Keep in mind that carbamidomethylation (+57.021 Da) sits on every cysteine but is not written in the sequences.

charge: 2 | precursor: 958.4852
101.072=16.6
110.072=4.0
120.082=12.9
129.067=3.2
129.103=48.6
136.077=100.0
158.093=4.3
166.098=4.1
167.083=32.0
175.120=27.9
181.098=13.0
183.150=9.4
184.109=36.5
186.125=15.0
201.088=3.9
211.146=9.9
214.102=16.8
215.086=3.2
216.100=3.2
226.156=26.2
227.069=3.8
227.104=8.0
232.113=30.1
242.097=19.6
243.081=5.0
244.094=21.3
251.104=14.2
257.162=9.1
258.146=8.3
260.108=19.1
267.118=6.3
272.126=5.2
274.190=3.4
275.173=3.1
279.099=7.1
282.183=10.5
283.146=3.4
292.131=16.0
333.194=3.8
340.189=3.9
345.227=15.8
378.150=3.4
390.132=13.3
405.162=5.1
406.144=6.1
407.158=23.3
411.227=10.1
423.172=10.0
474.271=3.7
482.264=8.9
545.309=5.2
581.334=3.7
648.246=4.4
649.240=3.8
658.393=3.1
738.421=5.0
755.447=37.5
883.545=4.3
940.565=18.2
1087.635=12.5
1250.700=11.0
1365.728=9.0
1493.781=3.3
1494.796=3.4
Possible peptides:
  QMYQDYFGKPLAEAVR: almost certain
Modifications: none
Formula: C87H130N22O25S
Matched intensity: 74%
Cleavages seen: 14 of 15
Observed mass: 1914.956 Da
Residues the ladder does not order: Q1-M2
Fragment assignments: {"136.08": "imm(Y)", "755.45": "y7", "232.11": "a2", "175.12": "y1", "226.16": "KP internal", "407.16": "YQD internal", "244.09": "QD internal", "242.10": "b2-H2O", "260.11": "b2", "940.57": "y9", "101.07": "a1", "292.13": "YQ internal", "345.23": "y3", "186.13": "GK internal", "251.10": "DY-CO internal", "120.08": "imm(F)", "1087.64": "y10", "1250.70": "y11", "282.18": "PLA internal", "411.23": "PLAE internal", "423.17": "b3", "211.15": "PL internal", "183.15": "PL-CO internal", "257.16": "y2-NH3", "1365.73": "y12", "482.26": "PLAEA internal", "279.10": "DY internal", "406.14": "b3-NH3", "545.31": "y5", "272.13": "AEA internal", "405.16": "b3-H2O", "738.42": "y7-NH3", "243.08": "b2-NH3", "648.25": "b5-H2O", "158.09": "y1-NH3", "883.55": "y8", "201.09": "AE internal", "333.19": "FGK internal", "649.24": "b5-NH3", "474.27": "y4", "581.33": "PLAEAV internal", "1494.80": "y13 13C", "274.19": "y2", "1493.78": "y13", "216.10": "QD-CO internal", "658.39": "y6"}

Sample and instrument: Species listed for the study: Rattus norvegicus and Clonorchis sinensis. Experimental condition: time: adult stage. The protease used was trypsin. MS instrument: LTQ Orbitrap Elite.